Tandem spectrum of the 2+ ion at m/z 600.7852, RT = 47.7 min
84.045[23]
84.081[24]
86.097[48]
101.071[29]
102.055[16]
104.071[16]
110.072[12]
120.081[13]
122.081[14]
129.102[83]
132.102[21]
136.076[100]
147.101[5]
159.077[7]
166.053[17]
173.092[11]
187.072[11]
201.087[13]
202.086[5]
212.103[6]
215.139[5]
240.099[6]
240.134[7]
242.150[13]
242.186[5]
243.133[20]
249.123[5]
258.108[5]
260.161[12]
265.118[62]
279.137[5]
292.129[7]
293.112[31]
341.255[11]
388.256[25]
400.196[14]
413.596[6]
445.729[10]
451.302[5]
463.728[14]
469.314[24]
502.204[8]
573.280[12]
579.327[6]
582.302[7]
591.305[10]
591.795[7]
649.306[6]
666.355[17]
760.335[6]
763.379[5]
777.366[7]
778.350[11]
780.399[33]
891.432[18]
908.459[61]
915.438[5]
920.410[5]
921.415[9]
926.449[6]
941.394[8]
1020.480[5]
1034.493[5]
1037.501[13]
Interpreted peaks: 132.102: y1 +L, 260.161: y2 +Q, 579.327: y4 +RY, 666.355: y5 +S, 780.399: y6 +N, 908.459: y7 +Q, 1037.501: y8 +E, 293.112: b2 +YE, 778.350: b6, 242.150: y2-H2O, 243.133: y2-NH3, 763.379: y6-NH3, 891.432: y7-NH3, 445.729: y7-H2O²⁺, 1020.480: y8-NH3, 760.335: b6-H2O, 265.118: a2, 240.099: internal EQ-H2O, 258.108: internal EQ, 292.129: internal YQ, 84.045: imm E-H2O, 86.097: imm L/I, 101.071: imm Q, 102.055: imm E, 136.076: imm Y
Possible peptides:
* YEQNSRYQL | 0.99
Mods: none
Calculated monoisotopic mass: 1199.5571 Da
Precursor error: -1.0 ppm
Source protein: Alpha-N-acetylglucosaminidase (NAGLU, P54802)
Position in protein: 638-646
Taxon: Homo sapiens

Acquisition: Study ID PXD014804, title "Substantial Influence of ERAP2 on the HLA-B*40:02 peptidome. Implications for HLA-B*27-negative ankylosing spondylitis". Source species: Homo sapiens. The peptides under study were measured in the absence of a protease digestion step. Mass spectrometer: Q Exactive. Fragmentation method: HCD.